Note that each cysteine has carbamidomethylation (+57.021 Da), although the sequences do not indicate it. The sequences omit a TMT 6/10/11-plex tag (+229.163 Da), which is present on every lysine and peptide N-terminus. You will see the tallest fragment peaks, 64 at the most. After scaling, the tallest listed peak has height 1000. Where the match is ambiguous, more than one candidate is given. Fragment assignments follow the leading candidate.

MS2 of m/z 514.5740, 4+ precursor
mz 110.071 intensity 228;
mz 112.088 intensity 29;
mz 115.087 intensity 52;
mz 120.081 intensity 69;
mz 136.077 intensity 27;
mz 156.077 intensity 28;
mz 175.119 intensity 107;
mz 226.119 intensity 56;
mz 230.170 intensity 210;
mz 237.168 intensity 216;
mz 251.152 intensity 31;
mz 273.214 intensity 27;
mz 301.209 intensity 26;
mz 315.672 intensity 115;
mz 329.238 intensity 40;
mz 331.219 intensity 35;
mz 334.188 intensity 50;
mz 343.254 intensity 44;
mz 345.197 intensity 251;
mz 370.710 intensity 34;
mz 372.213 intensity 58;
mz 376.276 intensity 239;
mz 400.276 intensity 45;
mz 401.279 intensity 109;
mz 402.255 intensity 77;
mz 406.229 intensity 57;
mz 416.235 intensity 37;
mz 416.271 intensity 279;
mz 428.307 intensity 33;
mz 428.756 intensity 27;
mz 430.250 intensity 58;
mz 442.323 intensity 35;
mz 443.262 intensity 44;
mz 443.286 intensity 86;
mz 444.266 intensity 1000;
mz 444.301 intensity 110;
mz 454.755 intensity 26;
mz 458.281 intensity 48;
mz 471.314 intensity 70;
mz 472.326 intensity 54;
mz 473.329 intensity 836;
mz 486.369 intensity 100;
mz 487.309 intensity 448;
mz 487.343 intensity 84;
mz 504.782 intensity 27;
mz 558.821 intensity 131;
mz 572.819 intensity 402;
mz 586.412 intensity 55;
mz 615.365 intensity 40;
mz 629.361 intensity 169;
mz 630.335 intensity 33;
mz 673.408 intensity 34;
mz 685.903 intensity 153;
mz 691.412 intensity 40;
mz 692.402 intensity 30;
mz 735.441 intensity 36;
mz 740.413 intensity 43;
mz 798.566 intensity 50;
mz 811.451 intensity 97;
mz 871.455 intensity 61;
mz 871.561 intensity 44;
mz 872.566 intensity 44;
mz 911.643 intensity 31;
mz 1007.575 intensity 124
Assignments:
110.071 → imm H
226.119 → internal PQ
230.170 → cleaved tag
237.168 → y2++
251.152 → internal HI
334.188 → internal PVH
345.197 → b1
376.276 → y1
416.271 → a2
444.266 → b2
473.329 → y2
487.309 → a3
572.819 → b9++
586.412 → y3
629.361 → b10++
630.335 → internal PQAPVH
685.903 → b11++
735.441 → b12++
740.413 → b5
798.566 → y5
811.451 → b6
911.643 → y6
1007.575 → b8
Best match: DVAPQAPVHILVIPK
Confidence: 99%
Modifications: only the fixed ones
Observed mass: 2054.267 Da

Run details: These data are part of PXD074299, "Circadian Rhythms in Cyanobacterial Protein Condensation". Sample source (organism): Synechococcus elongatus PCC 7942 = FACHB-805. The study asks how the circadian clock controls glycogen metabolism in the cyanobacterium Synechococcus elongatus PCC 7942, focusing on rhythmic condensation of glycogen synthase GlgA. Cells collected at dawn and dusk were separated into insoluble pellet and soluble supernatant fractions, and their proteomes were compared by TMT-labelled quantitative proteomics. Protein digestion was performed with trypsin. Mass spectrometer Orbitrap Fusion Lumos, fragmentation HCD.